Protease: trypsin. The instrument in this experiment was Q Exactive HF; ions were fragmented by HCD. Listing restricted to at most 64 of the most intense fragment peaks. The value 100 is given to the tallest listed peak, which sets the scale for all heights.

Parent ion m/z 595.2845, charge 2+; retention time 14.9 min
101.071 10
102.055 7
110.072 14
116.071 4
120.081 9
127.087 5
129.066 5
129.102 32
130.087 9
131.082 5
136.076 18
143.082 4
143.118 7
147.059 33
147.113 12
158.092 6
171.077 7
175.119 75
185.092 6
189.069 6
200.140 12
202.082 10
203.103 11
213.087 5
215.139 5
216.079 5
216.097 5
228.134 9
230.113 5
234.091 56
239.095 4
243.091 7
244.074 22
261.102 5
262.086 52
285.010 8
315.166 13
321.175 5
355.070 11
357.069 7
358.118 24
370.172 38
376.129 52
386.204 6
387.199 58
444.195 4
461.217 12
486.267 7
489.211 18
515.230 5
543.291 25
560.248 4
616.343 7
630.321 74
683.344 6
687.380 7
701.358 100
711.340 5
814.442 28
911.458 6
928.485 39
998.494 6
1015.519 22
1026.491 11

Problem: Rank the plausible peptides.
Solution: [+43.0058]-MSNLASGVPDR
Assignment confidence: fairly high, 85%

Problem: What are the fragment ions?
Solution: 147.059 a1, 158.092 y1-NH3, 175.119 y1, 185.092 PD-CO internal, 200.140 NL-CO internal, 202.082 SN internal, 213.087 PD internal, 216.097 ASG internal, 228.134 NL internal, 234.091 a2, 244.074 b2-H2O, 262.086 b2, 315.166 SNL internal, 358.118 b3-H2O, 370.172 y3-NH3, 376.129 b3, 386.204 SNLA internal, 387.199 y3, 461.217 a4, 486.267 y4, 489.211 b4, 543.291 y5, 560.248 b5, 630.321 y6, 683.344 y7-H2O, 701.358 y7, 814.442 y8, 911.458 y9-NH3, 928.485 y9, 998.494 y10-NH3, 1015.519 y10

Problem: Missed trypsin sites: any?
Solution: No site was missed.

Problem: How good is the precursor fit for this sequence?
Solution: Theory gives m/z 595.2851; the error is then -1.1 ppm.

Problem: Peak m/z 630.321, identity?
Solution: Identity of m/z 630.321: y6 - the last 6 residues (SGVPDR), charge 1+.